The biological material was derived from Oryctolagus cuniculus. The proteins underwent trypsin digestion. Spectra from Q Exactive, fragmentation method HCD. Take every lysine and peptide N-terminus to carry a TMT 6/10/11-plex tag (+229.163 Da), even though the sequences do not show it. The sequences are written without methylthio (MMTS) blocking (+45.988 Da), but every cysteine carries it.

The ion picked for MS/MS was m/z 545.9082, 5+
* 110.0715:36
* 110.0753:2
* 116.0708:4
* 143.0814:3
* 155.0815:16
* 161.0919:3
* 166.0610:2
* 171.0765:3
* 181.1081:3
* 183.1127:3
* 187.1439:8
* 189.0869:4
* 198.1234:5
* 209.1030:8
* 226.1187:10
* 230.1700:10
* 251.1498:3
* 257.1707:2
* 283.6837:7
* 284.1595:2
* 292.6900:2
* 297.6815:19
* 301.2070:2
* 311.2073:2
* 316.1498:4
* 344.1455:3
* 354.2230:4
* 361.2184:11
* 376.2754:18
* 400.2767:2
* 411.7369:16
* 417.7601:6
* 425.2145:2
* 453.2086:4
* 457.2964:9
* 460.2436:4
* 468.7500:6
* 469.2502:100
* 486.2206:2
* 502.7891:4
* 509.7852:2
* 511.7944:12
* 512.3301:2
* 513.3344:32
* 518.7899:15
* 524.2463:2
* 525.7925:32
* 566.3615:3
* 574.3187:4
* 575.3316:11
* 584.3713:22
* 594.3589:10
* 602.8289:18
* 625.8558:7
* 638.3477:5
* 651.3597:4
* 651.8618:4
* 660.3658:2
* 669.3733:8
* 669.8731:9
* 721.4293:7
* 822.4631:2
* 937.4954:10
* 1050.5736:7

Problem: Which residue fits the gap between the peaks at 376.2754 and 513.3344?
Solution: The gap comes to 137.0590. The residue that fits is histidine (H), residue mass 137.0589.

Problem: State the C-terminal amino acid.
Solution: It is lysine (K).

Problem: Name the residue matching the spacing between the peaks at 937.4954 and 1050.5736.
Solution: The gap equals 113.0782 and corresponds to leucine or isoleucine (L/I), which has a residue mass of 113.0841.

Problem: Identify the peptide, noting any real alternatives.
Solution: AVGHLDDLPGALSTLSDLHAHK (99%)

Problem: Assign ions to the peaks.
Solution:
| m/z | ion |
|---|---|
| 110.07 | imm. H |
| 155.08 | internal PG |
| 161.09 | internal ST-CO |
| 171.08 | internal ST-H2O |
| 181.11 | internal HA-CO |
| 189.09 | internal ST |
| 209.10 | internal HA |
| 226.12 | internal PGA |
| 230.17 | intact tag |
| 251.15 | internal HL |
| 257.17 | y2 2+ |
| 292.69 | y3 2+ |
| 297.68 | b4 2+ |
| 301.21 | b1 |
| 316.15 | internal LSD |
| 344.15 | internal LDD |
| 354.22 | b5 2+ |
| 361.22 | y4 2+ |
| 376.28 | y1 |
| 400.28 | b2 |
| 411.74 | b6 2+ |
| 417.76 | y5 2+ |
| 453.21 | internal SDLH |
| 457.30 | b3 |
| 460.24 | b7-H2O 2+ |
| 469.25 | b7 2+ |
| 509.79 | y7-H2O 2+ |
| 513.33 | y2 |
| 518.79 | y7 2+ |
| 525.79 | b8 2+ |
| 566.36 | y3-H2O |
| 574.32 | b9 2+ |
| 575.33 | y8 2+ |
| 584.37 | y3 |
| 594.36 | b4 |
| 602.83 | b10 2+ |
| 625.86 | y9 2+ |
| 638.35 | b11 2+ |
| 660.37 | y10-H2O 2+ |
| 669.37 | y10 2+ |
| 669.87 | y10 2+ isotope |
| 721.43 | y4 |
| 822.46 | b6 |
| 937.50 | b7 |
| 1050.57 | b8 |

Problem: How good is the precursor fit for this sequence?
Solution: The error is +3.0 ppm, given a calculated m/z of 545.9066.

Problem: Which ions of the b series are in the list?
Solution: b1, b2, b3, b4, b5, b6, b7, b8, b9, b10 and b11.

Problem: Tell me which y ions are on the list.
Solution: y1, y2, y3, y4, y5, y7, y8, y9 and y10.

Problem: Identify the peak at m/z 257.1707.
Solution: m/z 257.1707 is assigned as y2 2+, that is, the last 2 residues (HK), charge 2+.